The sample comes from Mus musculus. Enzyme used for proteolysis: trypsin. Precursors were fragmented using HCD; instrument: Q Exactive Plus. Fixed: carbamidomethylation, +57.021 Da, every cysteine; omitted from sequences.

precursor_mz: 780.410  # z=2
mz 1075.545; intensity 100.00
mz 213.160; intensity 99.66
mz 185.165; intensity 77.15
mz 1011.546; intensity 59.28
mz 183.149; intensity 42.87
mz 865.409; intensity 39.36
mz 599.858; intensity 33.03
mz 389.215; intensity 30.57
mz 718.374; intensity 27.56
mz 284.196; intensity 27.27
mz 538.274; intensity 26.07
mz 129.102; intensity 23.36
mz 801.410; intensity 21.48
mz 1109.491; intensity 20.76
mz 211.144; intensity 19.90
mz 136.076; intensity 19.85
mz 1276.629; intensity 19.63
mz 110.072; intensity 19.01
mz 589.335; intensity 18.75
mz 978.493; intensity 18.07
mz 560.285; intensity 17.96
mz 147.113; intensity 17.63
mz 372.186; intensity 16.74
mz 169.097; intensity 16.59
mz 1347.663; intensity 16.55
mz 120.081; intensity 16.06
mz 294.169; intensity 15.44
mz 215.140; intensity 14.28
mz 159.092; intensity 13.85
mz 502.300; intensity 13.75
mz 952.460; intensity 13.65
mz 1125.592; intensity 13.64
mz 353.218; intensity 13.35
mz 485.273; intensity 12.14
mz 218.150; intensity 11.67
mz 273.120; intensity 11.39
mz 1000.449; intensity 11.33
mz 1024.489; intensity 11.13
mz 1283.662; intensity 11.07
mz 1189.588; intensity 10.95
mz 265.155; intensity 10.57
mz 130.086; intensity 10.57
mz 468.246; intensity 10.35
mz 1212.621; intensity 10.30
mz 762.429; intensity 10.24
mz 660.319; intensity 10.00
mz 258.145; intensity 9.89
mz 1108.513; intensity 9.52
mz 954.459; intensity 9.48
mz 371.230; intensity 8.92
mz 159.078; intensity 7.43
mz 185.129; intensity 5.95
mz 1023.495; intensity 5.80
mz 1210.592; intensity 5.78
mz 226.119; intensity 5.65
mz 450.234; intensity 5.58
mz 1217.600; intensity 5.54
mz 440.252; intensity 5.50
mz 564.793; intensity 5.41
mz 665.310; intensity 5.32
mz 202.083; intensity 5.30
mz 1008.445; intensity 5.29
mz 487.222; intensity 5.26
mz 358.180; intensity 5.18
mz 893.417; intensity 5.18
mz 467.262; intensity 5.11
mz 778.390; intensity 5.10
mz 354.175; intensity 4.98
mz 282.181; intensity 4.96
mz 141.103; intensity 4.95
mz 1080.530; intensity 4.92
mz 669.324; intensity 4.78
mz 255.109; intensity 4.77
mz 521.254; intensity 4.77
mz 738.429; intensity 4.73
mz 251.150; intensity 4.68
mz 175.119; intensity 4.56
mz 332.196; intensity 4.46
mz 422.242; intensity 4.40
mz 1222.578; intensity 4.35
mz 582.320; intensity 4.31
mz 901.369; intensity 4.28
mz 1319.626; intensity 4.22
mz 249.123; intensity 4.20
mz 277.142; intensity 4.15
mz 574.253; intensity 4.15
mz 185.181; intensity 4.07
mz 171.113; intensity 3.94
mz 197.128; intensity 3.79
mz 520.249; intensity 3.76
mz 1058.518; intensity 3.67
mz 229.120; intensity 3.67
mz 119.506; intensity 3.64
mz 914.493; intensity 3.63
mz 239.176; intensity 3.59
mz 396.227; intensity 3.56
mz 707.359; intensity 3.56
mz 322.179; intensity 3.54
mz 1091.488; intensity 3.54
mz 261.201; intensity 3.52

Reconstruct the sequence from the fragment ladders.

The 2+ precursor ion, m/z 780.410, has neutral mass 1558.805 Da.

y ladder (C-terminus first), start = water + proton (19.018):
y1 147.113: +128.095 = K
y2 218.150: +71.037 = A
y3 332.196: +114.046 = N
y4 389.215: +57.019 = G
y5 502.300: +113.085 = L/I
y6 589.335: +87.035 = S
y7 718.374: +129.039 = E
y8 865.409: +147.035 = M(+15.99)
y9 978.493: +113.084 = L/I
y10 1075.545: +97.052 = P
y11 1189.588: +114.043 = N
y12 1276.629: +87.041 = S
y13 1347.663: +71.034 = A
MH+ exceeds the last y ion by 212.15, corresponding to a gap that fits L/I + V (order open)

b series, read from the N-terminus, beginning at a proton (1.007):
b2 213.160: +212.153 = a gap that fits L/I + V (order open)
b3 284.196: +71.036 = A
b4 371.230: +87.034 = S
b5 485.273: +114.043 = N
b6 582.320: +97.047 = P
b 1058.518: +476.198 = a stretch that the mass alone does not identify

So far the sequence reads [212.153]ASNPLM(+15.99)ESLGNAK, with masses in place of the unread parts. Each L may be isoleucine.

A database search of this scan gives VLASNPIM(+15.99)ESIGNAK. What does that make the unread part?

212.153: VL, 212.152 by calculation
Peptide mass: 1558.802 Da (calculated).

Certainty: secure, 99%
Peak labels:
  1075.55 y10
  213.16 b2
  185.17 a2
  1011.55 y10-CH4SO
  183.15 PI-CO internal
  865.41 y8
  389.22 y4
  718.37 y7
  284.20 b3
  538.27 y10 2+
  129.10 y1-H2O
  801.41 y8-CH4SO
  211.14 PI internal
  1276.63 y12
  589.34 y6
  978.49 y9
  147.11 y1
  372.19 y4-NH3
  1347.66 y13
  502.30 y5
  1125.59 y11-CH4SO
  353.22 b4-H2O
  485.27 b5
  218.15 y2
  273.12 ASN internal
  1283.66 y13-CH4SO
  1189.59 y11
  130.09 y1-NH3
  468.25 b5-NH3
  1212.62 y12-CH4SO
  258.15 SIG internal
  954.46 b9-NH3
  371.23 b4
  159.08 AS internal
  185.13 LA internal
  202.08 SN internal
  487.22 PIM(+15.99)E internal
  358.18 PIM(+15.99) internal
  467.26 b5-H2O
  255.11 ASN-H2O internal
  332.20 y3
  582.32 b6
  574.25 PIM(+15.99)ES internal
  171.11 IG internal
  1058.52 b10
  914.49 y9-CH4SO